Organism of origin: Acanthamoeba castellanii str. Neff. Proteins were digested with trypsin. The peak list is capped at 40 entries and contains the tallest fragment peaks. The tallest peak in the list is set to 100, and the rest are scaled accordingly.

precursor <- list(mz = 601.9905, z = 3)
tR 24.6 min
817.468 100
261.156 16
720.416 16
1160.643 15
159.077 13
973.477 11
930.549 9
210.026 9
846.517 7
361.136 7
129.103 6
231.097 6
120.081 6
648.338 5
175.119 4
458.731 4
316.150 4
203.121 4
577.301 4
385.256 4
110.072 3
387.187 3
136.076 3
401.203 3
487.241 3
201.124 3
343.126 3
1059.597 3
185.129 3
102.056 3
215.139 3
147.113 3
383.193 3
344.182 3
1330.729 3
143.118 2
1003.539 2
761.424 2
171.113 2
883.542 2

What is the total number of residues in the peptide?
The peptide is 17 residues long.

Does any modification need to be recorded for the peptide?
No, there is none to report.

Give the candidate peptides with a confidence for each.
SASDIAVTELPPTHPIR
Confidence in the match: 0.99
Alternatives: nothing close

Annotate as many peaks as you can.
- imm. E, 102.056
- imm. H, 110.072
- AV-CO internal, 143.118
- b2, 159.077
- AV internal, 171.113
- y1, 175.119
- IA internal, 185.129
- VT internal, 201.124
- TE internal, 231.097
- SDI internal, 316.150
- b4-H2O, 343.126
- TEL internal, 344.182
- b4, 361.136
- y3, 385.256
- ASDI internal, 387.187
- AVTE internal, 401.203
- y6, 720.416
- y7, 817.468
- y8, 930.549
- y9, 1059.597
- y10, 1160.643

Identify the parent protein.
14-3-3 domain-containing protein (ACA1_198710, L8H373), residues 217 to 233.

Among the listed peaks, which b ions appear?
b2 and b4.